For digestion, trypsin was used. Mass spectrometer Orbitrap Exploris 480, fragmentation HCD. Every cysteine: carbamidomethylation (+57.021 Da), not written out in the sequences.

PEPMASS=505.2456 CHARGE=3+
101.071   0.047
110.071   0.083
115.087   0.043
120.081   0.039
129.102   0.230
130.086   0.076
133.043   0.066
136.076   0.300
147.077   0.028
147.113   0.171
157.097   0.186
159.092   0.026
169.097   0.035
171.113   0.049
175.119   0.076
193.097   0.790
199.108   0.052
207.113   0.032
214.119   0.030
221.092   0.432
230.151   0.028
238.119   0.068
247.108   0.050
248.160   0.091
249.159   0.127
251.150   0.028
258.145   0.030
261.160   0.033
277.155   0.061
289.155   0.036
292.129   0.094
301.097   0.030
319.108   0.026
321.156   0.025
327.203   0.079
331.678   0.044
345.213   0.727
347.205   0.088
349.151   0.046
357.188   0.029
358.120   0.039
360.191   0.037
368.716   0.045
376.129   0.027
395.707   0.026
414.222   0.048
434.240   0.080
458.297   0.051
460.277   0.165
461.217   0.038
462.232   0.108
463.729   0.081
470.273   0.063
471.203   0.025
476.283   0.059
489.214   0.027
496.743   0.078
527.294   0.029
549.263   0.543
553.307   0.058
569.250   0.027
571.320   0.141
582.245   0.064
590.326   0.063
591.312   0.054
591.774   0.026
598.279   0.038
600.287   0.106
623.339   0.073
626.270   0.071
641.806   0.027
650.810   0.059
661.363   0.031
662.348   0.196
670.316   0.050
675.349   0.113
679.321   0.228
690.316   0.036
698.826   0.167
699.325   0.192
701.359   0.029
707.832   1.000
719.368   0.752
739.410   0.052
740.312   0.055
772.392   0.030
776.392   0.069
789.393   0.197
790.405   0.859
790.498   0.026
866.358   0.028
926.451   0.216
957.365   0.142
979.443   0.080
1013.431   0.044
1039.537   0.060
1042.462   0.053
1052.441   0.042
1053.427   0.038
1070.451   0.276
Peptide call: VGGTCLHNGCIPTK (confidence 0.99)
PTMs: only the fixed ones; Chemical formula: C62H104N20O20S2; Calculated monoisotopic mass: 1512.7177 Da; Explained intensity: 37%; Protein match: Dihydrolipoyl dehydrogenase (lpdA, D6AXU6); Organism: Streptomyces albidoflavus; Measured neutral mass: 1512.715 Da; Order not fixed by the main ion series: G9-C10
What each peak is: 110.071 imm(H); 129.102 a2; 130.086 y1-NH3; 133.043 imm(C(cam)); 147.113 y1; 157.097 b2; 214.119 b3; 230.151 y2-H2O; 248.160 y2; 301.097 GTC-H2O internal; 319.108 GTC internal; 327.203 y3-H2O; 345.213 y3; 376.129 GGTC internal; 458.297 y4; 463.729 y8(2+); 591.774 y10-NH3(2+); 600.287 y10(2+); 641.806 y11-H2O(2+); 650.810 y11(2+); 670.316 y12-H2O(2+); 675.349 y6; 679.321 y12(2+); 698.826 y13-H2O(2+); 699.325 y13-NH3(2+); 707.832 y13(2+); 789.393 y7; 926.451 y8; 1039.537 y9
Likely also present: RAEITPANADTVTR, 3+, precursor 505.60. Ions: 175.119 y1; 357.188 b3; 470.273 b4; 476.283 y4; 571.320 b5; 591.312 y5; 662.348 y6; 739.410 b7; 776.392 y7